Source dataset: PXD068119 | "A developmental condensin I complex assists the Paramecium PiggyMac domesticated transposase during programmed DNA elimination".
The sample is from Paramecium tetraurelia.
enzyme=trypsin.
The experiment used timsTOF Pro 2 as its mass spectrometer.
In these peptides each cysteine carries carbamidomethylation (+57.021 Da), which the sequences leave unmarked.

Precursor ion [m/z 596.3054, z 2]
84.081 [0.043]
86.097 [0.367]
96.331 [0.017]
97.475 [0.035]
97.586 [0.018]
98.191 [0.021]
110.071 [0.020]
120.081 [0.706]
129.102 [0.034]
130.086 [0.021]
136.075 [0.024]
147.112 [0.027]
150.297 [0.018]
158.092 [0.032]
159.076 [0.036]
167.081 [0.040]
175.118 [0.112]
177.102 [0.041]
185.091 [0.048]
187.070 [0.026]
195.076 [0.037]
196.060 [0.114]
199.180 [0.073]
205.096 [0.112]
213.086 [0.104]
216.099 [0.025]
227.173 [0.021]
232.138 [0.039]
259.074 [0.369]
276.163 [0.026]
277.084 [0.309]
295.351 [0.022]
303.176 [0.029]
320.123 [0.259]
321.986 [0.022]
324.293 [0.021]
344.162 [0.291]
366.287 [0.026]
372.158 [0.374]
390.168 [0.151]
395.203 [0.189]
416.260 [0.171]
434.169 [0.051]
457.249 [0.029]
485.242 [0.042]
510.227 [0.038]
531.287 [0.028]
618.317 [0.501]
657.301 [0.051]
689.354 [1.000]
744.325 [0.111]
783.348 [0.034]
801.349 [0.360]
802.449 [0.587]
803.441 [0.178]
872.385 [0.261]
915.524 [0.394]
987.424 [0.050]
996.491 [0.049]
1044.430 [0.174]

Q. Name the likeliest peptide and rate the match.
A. EM[Oxidation]ILASDLAGR
Confidence: 99%

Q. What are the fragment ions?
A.
175.12 y1
232.14 y2
303.18 y3
416.26 y4
531.29 y5
618.32 y6
689.35 y7
915.52 y9
277.08 b2
390.17 b3
158.09 y1-NH3
213.09 b2-CH4SO
259.07 b2-H2O
372.16 b3-H2O
485.24 b4-H2O
159.08 AS internal
199.18 IL-CO internal
227.17 IL internal
86.10 immonium L/I

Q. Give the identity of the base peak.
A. That's y7 at m/z 689.354, in other words the last 7 residues (ASDLAGR), charge 1+.

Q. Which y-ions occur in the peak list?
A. y1, y2, y3, y4, y5, y6, y7 and y9.

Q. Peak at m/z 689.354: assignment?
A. Ion: y7. m/z: 689.354. Corresponds to the last 7 residues (ASDLAGR), charge 1+.